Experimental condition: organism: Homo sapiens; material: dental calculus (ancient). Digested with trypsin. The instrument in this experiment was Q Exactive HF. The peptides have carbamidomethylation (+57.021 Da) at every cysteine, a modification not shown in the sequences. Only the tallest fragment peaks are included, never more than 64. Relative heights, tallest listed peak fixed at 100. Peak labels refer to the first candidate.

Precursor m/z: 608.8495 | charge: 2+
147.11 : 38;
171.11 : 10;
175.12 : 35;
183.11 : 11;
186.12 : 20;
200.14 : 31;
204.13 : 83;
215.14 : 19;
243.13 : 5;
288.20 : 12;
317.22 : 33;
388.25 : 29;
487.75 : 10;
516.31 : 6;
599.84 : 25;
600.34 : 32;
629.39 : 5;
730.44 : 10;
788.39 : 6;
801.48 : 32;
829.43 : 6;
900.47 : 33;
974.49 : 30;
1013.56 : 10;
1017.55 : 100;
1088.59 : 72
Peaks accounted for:
y(1) +K: 147.11
y(2) +G: 204.13
y(3) +L: 317.22
y(4) +A: 388.25
y(5) +Q: 516.31
y(6) +L: 629.39
y(7) +T: 730.44
y(8) +A: 801.48
y(10) +SE: 1017.55
y(11) +A: 1088.59
b(2) +KA: 200.14
b(8): 829.43
b(9) +A: 900.47
b(10) +L: 1013.56
y(2)-18: 186.12
b(2)-17: 183.11
p-18(2+): 599.84
LG internal: 171.11
TL internal: 215.14
Putative peptide: KASEATLQALGK
Confidence: confident
Modifications: none; Formula: C52H93N15O18; Calculated monoisotopic mass: 1215.6823 Da; Intensity explained: 82%; Bonds covered: 10 of 11; Stretches of unproven order: S3-E4